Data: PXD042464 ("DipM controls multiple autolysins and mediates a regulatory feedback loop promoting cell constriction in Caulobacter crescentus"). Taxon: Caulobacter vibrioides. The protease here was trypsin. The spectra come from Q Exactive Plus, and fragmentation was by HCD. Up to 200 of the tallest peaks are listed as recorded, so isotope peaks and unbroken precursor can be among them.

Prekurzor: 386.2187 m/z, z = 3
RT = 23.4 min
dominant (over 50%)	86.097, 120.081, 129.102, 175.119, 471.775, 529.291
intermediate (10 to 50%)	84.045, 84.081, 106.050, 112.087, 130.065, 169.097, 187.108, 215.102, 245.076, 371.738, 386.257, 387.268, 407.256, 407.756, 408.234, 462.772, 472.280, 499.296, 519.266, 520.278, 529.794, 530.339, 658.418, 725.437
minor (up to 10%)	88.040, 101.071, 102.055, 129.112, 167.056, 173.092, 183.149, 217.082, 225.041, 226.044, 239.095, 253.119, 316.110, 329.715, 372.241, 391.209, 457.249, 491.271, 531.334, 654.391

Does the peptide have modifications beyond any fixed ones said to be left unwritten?
No, nothing to report.

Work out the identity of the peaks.
imm(E-H2O)	84.045
imm(L/I)	86.097
imm(D)	88.040
imm(E)	102.055
imm(R-NH3)	112.087
imm(R)	129.112
y1	175.119
a2	187.108
b2	215.102
int DE-CO	217.082
int DE	245.076
y6++	371.738
y6++ isotope	372.241
y7++	407.256
y7++ isotope	407.756
y8-H2O++	462.772
y8++	471.775
y8++ isotope	472.280
y9++	529.291
y9++ isotope	529.794
y6-NH3	725.437

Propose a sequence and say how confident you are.
VDEAANLLRR
Certainty: 99%

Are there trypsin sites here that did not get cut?
The count is 1, after R9.

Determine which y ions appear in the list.
y1, y6, y7, y8 and y9.

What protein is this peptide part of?
Protein translocase subunit SecD (secD, A0A0H3C9Q4), residues 109 to 118.

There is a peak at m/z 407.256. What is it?
m/z 407.256 = y7++; the last 7 residues (AANLLRR), charge 2+.